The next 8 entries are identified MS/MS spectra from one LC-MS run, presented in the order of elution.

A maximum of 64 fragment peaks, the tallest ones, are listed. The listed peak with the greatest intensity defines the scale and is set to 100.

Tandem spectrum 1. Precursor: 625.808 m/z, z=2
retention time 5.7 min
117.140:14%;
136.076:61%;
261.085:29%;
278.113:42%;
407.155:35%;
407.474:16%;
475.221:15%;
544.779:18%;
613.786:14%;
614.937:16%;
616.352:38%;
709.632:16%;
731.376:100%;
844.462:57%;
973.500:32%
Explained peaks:
616.352 → y5
731.376 → y6 +D
844.462 → y7 +I
973.500 → y8 +E
278.113 → b2 +YN
407.155 → b3 +E
261.085 → b2-NH3
136.076 → immonium Y
Ranking:
- YNEIDAQNKR	fairly confident
Modified residues: none | Share of listed intensity explained: 78% | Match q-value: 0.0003 | Organism: Eubacterium maltosivorans

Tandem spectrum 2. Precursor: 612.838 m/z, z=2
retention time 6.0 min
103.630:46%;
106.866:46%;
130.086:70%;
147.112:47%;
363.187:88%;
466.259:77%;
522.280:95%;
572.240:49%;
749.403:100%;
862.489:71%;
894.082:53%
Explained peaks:
147.112 → y1 +K
363.187 → y3 +SE
522.280 → b4
749.403 → b7 +GVA
862.489 → b8 +I
130.086 → y1-NH3
466.259 → b9-H2O++
Ranking:
- RLHDGVAISEK	fairly confident
Modified residues: none | Share of listed intensity explained: 74% | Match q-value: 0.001 | Organism: Eubacterium maltosivorans

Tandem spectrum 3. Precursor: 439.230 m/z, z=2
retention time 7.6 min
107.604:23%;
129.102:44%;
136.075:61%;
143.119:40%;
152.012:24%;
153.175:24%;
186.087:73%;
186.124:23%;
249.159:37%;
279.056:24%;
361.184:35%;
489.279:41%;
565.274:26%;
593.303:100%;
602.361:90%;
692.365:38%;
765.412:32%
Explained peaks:
593.303 → y5
692.365 → y6 +V
186.087 → b2 +AN
129.102 → y1-H2O
Ranking:
- ANVGNQFK	fairly confident
Modified residues: none | Share of listed intensity explained: 35% | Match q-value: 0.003 | Organism: Eubacterium maltosivorans

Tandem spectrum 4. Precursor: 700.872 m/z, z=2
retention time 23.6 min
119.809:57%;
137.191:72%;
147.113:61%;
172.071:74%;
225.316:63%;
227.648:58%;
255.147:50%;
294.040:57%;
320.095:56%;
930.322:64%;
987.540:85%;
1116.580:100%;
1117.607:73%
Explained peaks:
147.113 → y1 +K
987.540 → y9
1116.580 → y10 +E
172.071 → b2 +NG
Ranking:
- NGIETELVQVGNK	fairly confident
Modified residues: none | Share of listed intensity explained: 37% | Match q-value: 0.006 | Organism: Eubacterium maltosivorans

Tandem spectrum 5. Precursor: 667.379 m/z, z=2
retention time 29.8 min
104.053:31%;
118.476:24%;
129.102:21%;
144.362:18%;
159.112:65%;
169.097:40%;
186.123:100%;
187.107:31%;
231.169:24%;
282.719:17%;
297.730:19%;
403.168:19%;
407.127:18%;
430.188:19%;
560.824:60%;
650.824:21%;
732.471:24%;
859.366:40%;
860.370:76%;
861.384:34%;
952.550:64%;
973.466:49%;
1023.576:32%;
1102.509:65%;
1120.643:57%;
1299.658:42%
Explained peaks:
732.471 → y6
952.550 → y8 +YG
1120.643 → y10 +PA
560.824 → y10++
129.102 → y1-H2O
186.123 → a2
Ranking:
- NVPAYGPIYVLK	fairly confident
Modified residues: none | Share of listed intensity explained: 32% | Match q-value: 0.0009 | Organism: Eubacterium maltosivorans

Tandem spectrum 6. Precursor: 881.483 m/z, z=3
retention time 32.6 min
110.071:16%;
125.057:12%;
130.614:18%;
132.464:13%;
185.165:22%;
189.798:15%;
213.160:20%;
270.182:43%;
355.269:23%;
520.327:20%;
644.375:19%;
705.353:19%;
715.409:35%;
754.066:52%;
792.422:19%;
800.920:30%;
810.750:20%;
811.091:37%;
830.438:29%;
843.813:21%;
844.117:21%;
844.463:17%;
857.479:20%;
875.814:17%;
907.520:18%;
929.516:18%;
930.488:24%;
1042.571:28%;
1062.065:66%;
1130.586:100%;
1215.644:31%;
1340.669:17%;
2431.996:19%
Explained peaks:
644.375 → y6
715.409 → y7 +A
830.438 → y8 +D
929.516 → y9 +V
1042.571 → y10 +L
1062.065 → y21++
1130.586 → y22++ +H
1215.644 → y24++ +GI
213.160 → b2 +IV
270.182 → b3 +G
520.327 → b5 +IH
800.920 → b16++
857.479 → b17++ +L
792.422 → b16-NH3++
185.165 → a2
875.814 → precursor-NH3+++
110.071 → immonium H
Ranking:
- IVGIHGSPRPQGNSTVLVDAVLEGAR	fairly confident
Modified residues: none | Share of listed intensity explained: 60% | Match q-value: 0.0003 | Organism: Eubacterium maltosivorans

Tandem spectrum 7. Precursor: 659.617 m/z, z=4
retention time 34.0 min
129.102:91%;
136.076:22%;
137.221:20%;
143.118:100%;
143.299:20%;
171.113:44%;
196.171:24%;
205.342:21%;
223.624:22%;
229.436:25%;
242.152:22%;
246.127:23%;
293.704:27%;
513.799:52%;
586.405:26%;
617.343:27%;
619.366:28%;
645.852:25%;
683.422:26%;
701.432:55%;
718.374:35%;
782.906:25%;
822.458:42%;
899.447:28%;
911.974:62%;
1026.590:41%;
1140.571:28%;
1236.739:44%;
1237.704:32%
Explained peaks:
586.405 → y5
293.704 → y5++
701.432 → y6 +D
1026.590 → y9 +PDL
513.799 → y9++
1236.739 → y11 +PI
822.458 → y22+++
171.113 → b2 +GL
242.152 → b3 +A
899.447 → b9
1140.571 → b11 +QL
683.422 → y6-H2O
143.118 → a2
Ranking:
- GLAEEKDGVQLMKPIPDLDGLLKR	fairly confident
Modified residues: none | Share of listed intensity explained: 52% | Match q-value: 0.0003 | Organism: Eubacterium maltosivorans

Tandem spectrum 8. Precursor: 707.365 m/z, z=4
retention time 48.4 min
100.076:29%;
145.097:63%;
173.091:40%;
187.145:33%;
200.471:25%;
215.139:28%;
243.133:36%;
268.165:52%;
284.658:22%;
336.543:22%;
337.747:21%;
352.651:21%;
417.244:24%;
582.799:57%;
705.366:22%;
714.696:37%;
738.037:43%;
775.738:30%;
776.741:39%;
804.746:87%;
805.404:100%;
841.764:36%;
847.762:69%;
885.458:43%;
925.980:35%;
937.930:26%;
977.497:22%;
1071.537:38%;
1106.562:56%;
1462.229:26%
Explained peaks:
705.366 → y7
417.244 → y8++ +K
582.799 → y11++ +AME
1106.562 → y20++
738.037 → y20+++
775.738 → y21+++ +L
804.746 → y22+++ +S
847.762 → y23+++ +E
885.458 → y24+++ +L
173.091 → b2 +AT
977.497 → b9
215.139 → y4-NH3++
268.165 → b3-H2O
145.097 → a2
243.133 → LE internal
Ranking:
- ATLESLAYQTKDILDAMEKDSGVSLK	fairly confident
Modified residues: none | Share of listed intensity explained: 57% | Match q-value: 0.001 | Organism: Eubacterium maltosivorans

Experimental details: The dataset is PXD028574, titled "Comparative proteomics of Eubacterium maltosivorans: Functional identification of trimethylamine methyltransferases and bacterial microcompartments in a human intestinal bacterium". The sample was sourced from Eubacterium maltosivorans. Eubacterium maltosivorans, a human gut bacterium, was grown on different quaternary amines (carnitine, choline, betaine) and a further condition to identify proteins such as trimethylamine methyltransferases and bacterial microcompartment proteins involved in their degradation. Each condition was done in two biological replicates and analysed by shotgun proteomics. The sample: material: cells; medium: basal medium with 2.5 g/L peptone and 2.5 g/L yeast extract; treatment: carnitine; dose: 20 mM; time: late exponential phase. Enzymatic digestion was performed using trypsin. Note that the data were acquired on Orbitrap Exploris 480 with HCD fragmentation.